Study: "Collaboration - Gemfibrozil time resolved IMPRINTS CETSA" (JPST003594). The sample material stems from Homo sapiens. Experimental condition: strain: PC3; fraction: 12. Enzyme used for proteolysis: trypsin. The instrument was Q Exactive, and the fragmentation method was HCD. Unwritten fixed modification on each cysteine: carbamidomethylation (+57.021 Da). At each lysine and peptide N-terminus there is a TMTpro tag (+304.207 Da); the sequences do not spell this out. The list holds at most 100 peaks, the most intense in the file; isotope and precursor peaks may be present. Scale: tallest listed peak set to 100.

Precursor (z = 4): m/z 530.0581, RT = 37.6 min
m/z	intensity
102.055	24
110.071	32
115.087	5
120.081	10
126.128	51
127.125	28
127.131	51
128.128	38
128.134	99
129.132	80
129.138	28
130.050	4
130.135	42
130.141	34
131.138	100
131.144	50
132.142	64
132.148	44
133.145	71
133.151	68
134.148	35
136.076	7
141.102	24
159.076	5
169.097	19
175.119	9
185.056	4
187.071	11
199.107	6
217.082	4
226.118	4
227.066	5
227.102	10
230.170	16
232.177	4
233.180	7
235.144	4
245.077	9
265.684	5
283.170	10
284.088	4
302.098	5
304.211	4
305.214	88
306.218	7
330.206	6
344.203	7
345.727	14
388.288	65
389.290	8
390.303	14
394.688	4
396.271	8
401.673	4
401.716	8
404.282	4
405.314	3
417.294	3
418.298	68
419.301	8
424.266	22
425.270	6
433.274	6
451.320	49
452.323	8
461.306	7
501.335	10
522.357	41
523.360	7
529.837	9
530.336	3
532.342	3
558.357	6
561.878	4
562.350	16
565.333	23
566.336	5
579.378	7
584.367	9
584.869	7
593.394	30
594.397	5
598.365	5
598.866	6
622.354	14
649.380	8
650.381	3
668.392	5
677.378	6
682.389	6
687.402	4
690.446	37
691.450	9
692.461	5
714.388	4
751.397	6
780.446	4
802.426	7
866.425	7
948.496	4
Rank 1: LM[+15.9949]GEDEKPAAK (prob. 99%)
Chemical formula: C74[13C]21H160N16[15N]6O28S | Theoretical neutral mass: 2116.2020 Da | Share of listed intensity explained: 75% | Backbone bonds with an ion: 10 of 10 | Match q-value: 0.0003 | Stretches of unproven order: none
Peak identities: 131.14 is tag reporter | 128.13 is tag reporter | 305.21 is intact tag | 129.13 is tag reporter | 133.15 is tag reporter | 418.30 is b1 | 133.15 is tag reporter | 132.14 is tag reporter | 126.13 is tag reporter | 127.13 is tag reporter | 131.14 is tag reporter | 451.32 is y1 | 132.15 is tag reporter | 130.14 is tag reporter | 522.36 is y2 | 128.13 is tag reporter | 690.45 is y4 | 134.15 is tag reporter | 130.14 is tag reporter | 593.39 is y3 | 129.14 is tag reporter | 127.13 is tag reporter | 102.06 is immonium E | 565.33 is b2 | 622.35 is b3 | 390.30 is a1 | 345.73 is y4++ | 501.34 is b2-CH4SO | 691.45 is y4 M+1 | 419.30 is b1 M+1 | 452.32 is y1 M+1 | 802.43 is b5-CH4SO | 306.22 is intact tag M+1 | 866.43 is b5 | 523.36 is y2 M+1 | 677.38 is internal DEK | 558.36 is b3-CH4SO | 751.40 is b4 | 302.10 is internal GED | 594.40 is y3 M+1 | 566.34 is b2 M+1 | 714.39 is b7++ | 687.40 is b4-CH4SO | 284.09 is internal GED-H2O | 561.88 is y5++